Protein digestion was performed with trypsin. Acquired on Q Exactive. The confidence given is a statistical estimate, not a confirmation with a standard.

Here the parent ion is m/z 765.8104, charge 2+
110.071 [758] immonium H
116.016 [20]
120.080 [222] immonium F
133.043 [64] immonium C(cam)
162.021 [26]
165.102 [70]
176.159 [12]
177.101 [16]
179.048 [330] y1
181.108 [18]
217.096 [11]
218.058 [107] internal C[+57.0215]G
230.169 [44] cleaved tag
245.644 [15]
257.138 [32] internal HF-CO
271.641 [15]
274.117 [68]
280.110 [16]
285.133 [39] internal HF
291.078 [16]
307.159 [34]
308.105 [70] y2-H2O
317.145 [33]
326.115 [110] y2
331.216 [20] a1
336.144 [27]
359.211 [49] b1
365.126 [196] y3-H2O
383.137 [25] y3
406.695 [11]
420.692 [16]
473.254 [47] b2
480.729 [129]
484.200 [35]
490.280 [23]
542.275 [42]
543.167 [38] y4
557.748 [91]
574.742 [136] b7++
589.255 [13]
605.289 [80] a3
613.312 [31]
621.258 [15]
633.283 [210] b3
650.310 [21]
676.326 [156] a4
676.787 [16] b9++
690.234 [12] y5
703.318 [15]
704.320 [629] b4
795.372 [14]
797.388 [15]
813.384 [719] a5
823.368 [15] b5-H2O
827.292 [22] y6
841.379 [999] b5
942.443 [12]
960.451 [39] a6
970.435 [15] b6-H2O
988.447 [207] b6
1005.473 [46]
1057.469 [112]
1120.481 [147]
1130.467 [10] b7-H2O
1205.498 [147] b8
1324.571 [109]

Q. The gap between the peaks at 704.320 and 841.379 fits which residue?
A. The residue mass of histidine (H) is 137.059, which matches the gap of 137.059.

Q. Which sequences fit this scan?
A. [+229.1629]-ENC[+57.0215]AHFC[+57.0215]GFC[+57.0215] (confidence 99%)

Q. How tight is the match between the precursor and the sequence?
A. Against the calculated m/z of 765.8099, the error is +0.6 ppm.